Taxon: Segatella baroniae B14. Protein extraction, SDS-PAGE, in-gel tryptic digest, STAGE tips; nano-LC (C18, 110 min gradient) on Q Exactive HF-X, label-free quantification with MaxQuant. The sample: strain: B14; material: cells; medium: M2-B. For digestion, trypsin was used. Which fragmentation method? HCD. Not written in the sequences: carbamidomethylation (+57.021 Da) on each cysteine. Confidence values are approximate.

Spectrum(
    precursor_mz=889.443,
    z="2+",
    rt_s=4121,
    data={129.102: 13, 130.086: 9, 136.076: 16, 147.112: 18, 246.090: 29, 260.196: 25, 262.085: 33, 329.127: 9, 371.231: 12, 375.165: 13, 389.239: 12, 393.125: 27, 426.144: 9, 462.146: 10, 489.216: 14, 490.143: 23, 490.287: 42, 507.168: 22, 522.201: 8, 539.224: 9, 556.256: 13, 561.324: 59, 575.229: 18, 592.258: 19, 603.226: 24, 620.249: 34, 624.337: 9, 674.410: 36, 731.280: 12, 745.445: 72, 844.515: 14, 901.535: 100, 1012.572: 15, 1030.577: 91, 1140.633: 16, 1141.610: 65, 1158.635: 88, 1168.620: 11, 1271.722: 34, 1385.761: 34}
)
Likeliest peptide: MNM(+15.99)NLQEGVALATELK
Estimated confidence: 70%
Alternatives: M(+15.99)NMNLQEGVALATELK, 30%
Protein match: Triosephosphate isomerase (tpiA_2, D8DVS6) | Protein's organism: Segatella baroniae
Fragment assignments (first sequence): y1 at 147.112; y2 at 260.196; y3 at 389.239; y4 at 490.287; y5 at 561.324; y6 at 674.410; y7 at 745.445; y8 at 844.515; y9 at 901.535; y10 at 1030.577; y11 at 1158.635; y12 at 1271.722; y13 at 1385.761; b2 at 246.090; b3 at 393.125; b4 at 507.168; b5 at 620.249; y1-H2O at 129.102; y1-NH3 at 130.086; y3-H2O at 371.231; y10-H2O at 1012.572; y11-H2O at 1140.633; y11-NH3 at 1141.610; b3-CH4SO at 329.127; b4-NH3 at 490.143; b5-CH4SO at 556.256; b5-NH3 at 603.226; b6-NH3 at 731.280; a5 at 592.258; internal NM(+15.99) at 262.085